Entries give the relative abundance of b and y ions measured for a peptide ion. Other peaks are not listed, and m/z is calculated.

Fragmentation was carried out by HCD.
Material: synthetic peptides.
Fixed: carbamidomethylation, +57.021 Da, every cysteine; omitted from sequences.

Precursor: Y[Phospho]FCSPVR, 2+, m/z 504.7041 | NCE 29
175.119[11] (y1),274.187[2] (y2),309.655[5] (y5++),371.240[33] (y3),383.189[6] (y6++)
391.105[14] (b2),458.272[63] (y4),551.136[21] (b3),618.303[100] (y5),765.371[11] (y6)

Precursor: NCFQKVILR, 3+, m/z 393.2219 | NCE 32
175.119[42] (y1),201.147[3] (y3++),250.681[1] (y4++),275.081[12] (b2),288.203[66] (y2)
314.729[5] (y5++),378.758[2] (y6++),401.287[100] (y3),422.149[5] (b3),452.292[8] (y7++)
500.355[49] (y4),532.308[7] (y8++),550.208[1] (b4),628.450[29] (y5),756.509[11] (y6)

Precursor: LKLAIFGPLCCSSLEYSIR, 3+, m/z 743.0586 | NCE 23
175.119[8] (y1),242.186[17] (b2),375.235[17] (y3),426.307[25] (b4),538.298[42] (y4)
539.392[50] (b5),557.328[8] (b10++),557.763[17] (y9++),637.343[17] (b11++),667.341[67] (y5)
680.859[17] (b12++),686.460[42] (b6),724.375[25] (b13++),771.358[100] (y13++),780.425[42] (y6)
780.917[17] (b14++),844.892[92] (y14++),867.457[42] (y7),901.434[17] (y15++),953.618[25] (b9)
954.489[42] (y8),993.495[17] (y17++),1113.649[8] (b10),1114.520[25] (y9),1274.550[8] (y10)

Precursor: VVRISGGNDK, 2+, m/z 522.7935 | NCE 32
147.113[67] (y1),199.144[12] (b2),262.140[33] (y2),355.245[21] (b3),423.725[5] (y8++)
449.741[4] (b9++),468.329[8] (b4),473.259[10] (y9++),490.226[8] (y5),555.361[14] (b5)
577.258[14] (y6),612.383[11] (b6),669.404[37] (b7),690.342[15] (y7),783.447[53] (b8)
846.443[9] (y8),898.474[100] (b9),945.511[7] (y9)

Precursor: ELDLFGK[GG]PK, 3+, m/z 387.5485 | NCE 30
147.113[13] (y1),243.655[6] (y3++),244.166[100] (y2),272.166[1] (y4++),345.700[11] (y5++)
358.161[13] (b3),471.245[2] (b4),486.303[25] (y3),543.325[59] (y4),675.335[1] (b6)
690.393[36] (y5),803.477[2] (y6),918.504[2] (y7)

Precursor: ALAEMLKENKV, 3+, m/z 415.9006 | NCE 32
118.086[43] (y1),185.128[100] (b2),246.181[33] (y2),360.224[30] (y3),431.247[31] (y7++)
531.287[26] (y9++),617.362[72] (y5),730.446[70] (y6),861.486[56] (y7),990.529[11] (y8)

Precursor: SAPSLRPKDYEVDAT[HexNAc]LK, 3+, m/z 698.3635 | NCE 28
147.113[25] (y1),159.076[100] (b2),260.197[22] (y2),476.764[3] (b9++),612.346[23] (b6)
622.817[3] (b11++),635.361[4] (y4),672.351[4] (b12++),729.865[17] (b13++),750.388[13] (y5)
765.383[8] (b14++),837.494[11] (b8),849.456[17] (y6),919.481[4] (y14++),952.521[33] (b9)
968.007[45] (y15++),1343.695[4] (b12),1458.722[18] (b13)

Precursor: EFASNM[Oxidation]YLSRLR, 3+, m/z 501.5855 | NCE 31
175.119[8] (y1),266.172[3] (y4++),277.118[5] (b2),288.203[1] (y2),322.714[4] (y5++)
404.245[11] (y6++),477.763[17] (y7++),534.785[43] (y8++),578.301[100] (y9++),613.819[87] (y10++)
687.353[5] (y11++)

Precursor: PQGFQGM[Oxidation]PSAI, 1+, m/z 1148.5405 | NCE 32
132.102[3] (y1),203.139[4] (y2),226.119[72] (b2),283.140[55] (b3),290.171[4] (y3)
387.224[100] (y4),430.208[60] (b4),558.267[81] (b5),591.281[3] (y6),615.289[28] (b6)
719.339[6] (y7),762.324[57] (b7),923.429[7] (y9),946.409[7] (b9),1017.446[9] (b10)

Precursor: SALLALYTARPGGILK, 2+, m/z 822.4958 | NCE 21
147.113[13] (y1),260.197[11] (y2),272.160[25] (b3),385.245[13] (b4),456.282[41] (b5)
569.366[25] (b6),584.377[86] (y6),630.377[6] (y12++),686.919[24] (y13++),732.429[24] (b7)
740.478[26] (y7),743.461[10] (y14++),811.515[33] (y8),912.562[48] (y9),1060.615[100] (b10)
1075.626[70] (y10),1188.710[29] (y11),1259.747[27] (y12),1384.795[12] (b14)

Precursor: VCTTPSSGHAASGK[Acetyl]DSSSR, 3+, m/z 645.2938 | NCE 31
260.106[21] (b2),361.154[3] (b3),436.215[8] (y4),551.242[2] (y5),572.771[5] (y11++)
601.281[3] (y12++),644.797[9] (y13++),688.313[8] (y14++),736.840[100] (y15++),778.369[8] (y7)
787.364[24] (y16++),837.888[44] (y17++),865.401[13] (y8),917.903[14] (y18++),936.438[17] (y9)
1007.475[14] (y10),1144.534[4] (y11),1288.588[1] (y13),1472.672[2] (y15)